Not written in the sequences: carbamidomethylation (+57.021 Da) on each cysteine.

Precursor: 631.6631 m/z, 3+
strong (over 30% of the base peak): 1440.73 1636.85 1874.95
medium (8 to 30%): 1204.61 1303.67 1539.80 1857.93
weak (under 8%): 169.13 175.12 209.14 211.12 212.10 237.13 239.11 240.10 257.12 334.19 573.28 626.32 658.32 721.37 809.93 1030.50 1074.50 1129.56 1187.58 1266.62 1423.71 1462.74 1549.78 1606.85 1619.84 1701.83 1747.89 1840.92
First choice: QQPVHVLNYRPSPSDR
Certainty: 0.90
PTMs: none
Monoisotopic mass: 1891.9653 Da
Precursor mass error: +1.1 ppm
Protein: Uncharacterized protein (g.15095, A0A1B6FW22)
Location: 111-126
Neutral mass: 1891.967 Da
Peak annotations: 1636.85 [y14]; 1440.73 [y12]; 1303.67 [y11]; 1204.61 [y10]; 1539.80 [y13]; 1619.84 [y14-17]; 1747.89 [y15-17]; 658.32 [y6]; 175.12 [y1]; 1423.71 [y12-17]; 239.11 [b2-18]; 1187.58 [y10-17]; 240.10 [b2-17]; 1074.50 [y9-17]; 257.12 [b2]; 334.19 [internal-PVH]; 237.13 [internal-VH]; 1701.83 [b15-17]; 809.93 [y14-18^2+]; 573.28 [b5-17]; 209.14 [internal-VH-28]

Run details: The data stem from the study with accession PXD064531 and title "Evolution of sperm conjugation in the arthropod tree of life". Conditions of this sample: organism: Cuerna striata; material: spermatostyles (pooled from several males); extract: SDS-PAGE gel slice, in-gel tryptic digest; fraction: gel slice 3. Enzymatic digestion was performed using trypsin. Spectrometer: Orbitrap Fusion Lumos.